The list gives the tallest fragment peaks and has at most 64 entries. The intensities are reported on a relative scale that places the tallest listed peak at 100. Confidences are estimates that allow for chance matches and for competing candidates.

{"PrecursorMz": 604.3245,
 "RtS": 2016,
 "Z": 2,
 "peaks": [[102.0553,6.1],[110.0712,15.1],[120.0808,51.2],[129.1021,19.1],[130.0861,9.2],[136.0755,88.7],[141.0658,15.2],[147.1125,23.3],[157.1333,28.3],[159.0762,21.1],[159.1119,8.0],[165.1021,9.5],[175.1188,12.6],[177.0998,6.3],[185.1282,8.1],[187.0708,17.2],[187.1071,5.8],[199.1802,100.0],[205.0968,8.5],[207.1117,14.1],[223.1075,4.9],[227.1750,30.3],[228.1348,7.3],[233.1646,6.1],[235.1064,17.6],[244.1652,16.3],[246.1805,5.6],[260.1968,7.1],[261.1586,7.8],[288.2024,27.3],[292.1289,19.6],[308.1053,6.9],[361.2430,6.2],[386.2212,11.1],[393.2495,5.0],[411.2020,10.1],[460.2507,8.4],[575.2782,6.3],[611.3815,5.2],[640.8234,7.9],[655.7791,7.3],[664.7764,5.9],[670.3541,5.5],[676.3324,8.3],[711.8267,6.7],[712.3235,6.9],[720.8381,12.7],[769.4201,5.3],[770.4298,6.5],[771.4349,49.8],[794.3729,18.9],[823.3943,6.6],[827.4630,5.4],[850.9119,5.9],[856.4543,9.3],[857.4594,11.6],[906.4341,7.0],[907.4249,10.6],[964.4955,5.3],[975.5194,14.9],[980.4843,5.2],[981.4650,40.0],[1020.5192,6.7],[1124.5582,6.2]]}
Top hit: LIGTFTDGDLR [0.90]
Mods: none
Calculated mass: 1206.6245 Da
Precursor mass error: +8.3 ppm
Bond coverage: 7 of 10
From protein: Probable arabinose 5-phosphate isomerase (SETH3, Q9M1T1)
Protein's organism: Arabidopsis thaliana
Stretches of unproven order: G3-T4, G8-D9
Marked peaks:
  199.1802 a2
  120.0808 immonium F
  981.4650 y9
  227.1750 b2
  288.2024 y2
  175.1188 y1
  460.2507 y4
  676.3324 y6
  906.4341 y8-H2O
  823.3943 y7
  575.2782 y5
Probable co-eluting peptide: GEYSVNYFVK, charge 2, m/z 603.30; its peaks: y1 147.1125, b2 187.0708, y2 246.1805, y3 393.2495, y5 670.3541, y6 769.4201, y7 856.4543

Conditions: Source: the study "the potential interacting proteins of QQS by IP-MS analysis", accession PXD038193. The sample is from Arabidopsis thaliana. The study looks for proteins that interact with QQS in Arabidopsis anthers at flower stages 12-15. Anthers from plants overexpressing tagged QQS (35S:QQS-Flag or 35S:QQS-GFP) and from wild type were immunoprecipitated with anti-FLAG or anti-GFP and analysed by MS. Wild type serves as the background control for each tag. Sample conditions: material: anthers; time: flower stage 12-15; genotype: QQS overexpression (35S:QQS-Flag); extract: anti-FLAG immunoprecipitation. The sample was digested using trypsin. Tandem mass spectra were obtained on LTQ by means of HCD fragmentation.